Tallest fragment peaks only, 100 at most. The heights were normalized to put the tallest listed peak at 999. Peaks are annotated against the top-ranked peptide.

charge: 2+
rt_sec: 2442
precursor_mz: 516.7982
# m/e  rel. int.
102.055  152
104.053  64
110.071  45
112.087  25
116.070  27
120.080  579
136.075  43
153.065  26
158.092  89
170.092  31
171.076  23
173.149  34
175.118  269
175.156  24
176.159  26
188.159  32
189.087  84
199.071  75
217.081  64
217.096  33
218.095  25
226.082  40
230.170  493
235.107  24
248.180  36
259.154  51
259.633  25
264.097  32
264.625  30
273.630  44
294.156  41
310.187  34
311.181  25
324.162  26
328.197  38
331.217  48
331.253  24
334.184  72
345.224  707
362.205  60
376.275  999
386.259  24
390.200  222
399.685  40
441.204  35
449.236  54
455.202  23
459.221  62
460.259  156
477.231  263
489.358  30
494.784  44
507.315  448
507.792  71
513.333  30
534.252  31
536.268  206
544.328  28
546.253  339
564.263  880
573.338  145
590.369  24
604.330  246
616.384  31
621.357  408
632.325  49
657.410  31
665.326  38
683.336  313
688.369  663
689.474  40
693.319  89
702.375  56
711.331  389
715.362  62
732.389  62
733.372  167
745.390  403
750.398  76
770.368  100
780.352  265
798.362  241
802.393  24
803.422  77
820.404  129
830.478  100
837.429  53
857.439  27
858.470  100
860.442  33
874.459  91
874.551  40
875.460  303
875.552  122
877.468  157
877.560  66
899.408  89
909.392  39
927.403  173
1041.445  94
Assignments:
- immonium E, 102.055
- immonium R-NH3, 112.087
- y1-NH3, 158.092
- y1, 175.118
- whole tag, 230.170
- y3-NH3, 328.197
- b1, 331.217
- y3, 345.224
- b2, 460.259
- parent-H2O²⁺, 507.792
- b3, 573.338
- b4, 688.369
- y6, 702.375
- b5, 745.390
- a6, 830.478
- b6, 858.470
Top hit: [+229.1629]-TELDGLR, firm, 98%
Precursor mass error: +0.4 ppm | Backbone bonds with an ion: 6 of 6 | From protein: 3-hydroxyanthranilate 3,4-dioxygenase (HAAO, A0ABI7XLV2) | Residues: 111-117 | Organism: Felis catus | Observed mass: 1031.582 Da

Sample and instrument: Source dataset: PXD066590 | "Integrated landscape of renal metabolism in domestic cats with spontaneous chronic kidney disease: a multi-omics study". Taxon: Felis catus. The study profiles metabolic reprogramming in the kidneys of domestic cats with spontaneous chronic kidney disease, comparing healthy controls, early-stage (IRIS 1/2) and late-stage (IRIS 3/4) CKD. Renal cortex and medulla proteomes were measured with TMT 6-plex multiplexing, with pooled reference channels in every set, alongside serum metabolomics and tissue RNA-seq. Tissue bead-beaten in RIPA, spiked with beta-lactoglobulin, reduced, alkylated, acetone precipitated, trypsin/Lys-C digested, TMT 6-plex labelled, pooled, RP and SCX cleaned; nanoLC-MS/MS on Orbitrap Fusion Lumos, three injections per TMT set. The sample: material: kidney cortex. Proteolysis was carried out with trypsin. Instrument of acquisition: Orbitrap Fusion Lumos.